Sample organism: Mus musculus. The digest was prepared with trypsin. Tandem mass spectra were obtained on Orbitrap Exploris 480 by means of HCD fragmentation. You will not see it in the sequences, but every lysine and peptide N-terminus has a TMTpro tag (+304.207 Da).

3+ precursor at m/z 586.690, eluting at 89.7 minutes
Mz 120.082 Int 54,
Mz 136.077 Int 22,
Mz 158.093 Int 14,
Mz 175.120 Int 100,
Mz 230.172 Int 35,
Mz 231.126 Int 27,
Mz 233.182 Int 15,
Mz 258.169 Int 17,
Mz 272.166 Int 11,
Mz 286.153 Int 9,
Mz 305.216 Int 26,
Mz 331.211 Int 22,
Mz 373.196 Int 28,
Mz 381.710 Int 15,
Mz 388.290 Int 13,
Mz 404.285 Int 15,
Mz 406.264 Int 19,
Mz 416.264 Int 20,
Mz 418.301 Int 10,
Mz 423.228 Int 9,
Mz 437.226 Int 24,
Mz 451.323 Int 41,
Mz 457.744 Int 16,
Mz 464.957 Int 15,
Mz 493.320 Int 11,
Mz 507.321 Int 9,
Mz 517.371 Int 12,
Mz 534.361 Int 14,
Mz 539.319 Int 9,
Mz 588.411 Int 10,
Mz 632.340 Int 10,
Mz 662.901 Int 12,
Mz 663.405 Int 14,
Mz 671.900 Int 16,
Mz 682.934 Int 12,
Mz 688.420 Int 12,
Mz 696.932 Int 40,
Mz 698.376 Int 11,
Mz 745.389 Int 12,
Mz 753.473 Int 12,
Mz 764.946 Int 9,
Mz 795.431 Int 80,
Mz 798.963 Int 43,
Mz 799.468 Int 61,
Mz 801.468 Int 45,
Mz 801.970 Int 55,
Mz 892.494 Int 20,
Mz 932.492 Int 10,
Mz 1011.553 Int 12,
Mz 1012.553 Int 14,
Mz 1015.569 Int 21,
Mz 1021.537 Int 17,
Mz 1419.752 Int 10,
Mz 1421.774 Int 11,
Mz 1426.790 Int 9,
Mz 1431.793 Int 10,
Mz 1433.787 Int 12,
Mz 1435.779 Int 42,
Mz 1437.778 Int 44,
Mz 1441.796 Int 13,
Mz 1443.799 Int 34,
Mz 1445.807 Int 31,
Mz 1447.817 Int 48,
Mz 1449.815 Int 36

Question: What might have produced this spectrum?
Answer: KEFLSELQR, 99%

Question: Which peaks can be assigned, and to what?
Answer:
- 120.082: immonium F
- 158.093: y1-17
- 175.120: y1
- 286.153: y2-17
- 305.216: tag ion
- 416.264: y3
- 507.321: b3(2+)
- 632.340: y5
- 662.901: b6-18(2+)
- 663.405: b6-18(2+) isotope
- 671.900: b6(2+)
- 892.494: y7
- 1021.537: y8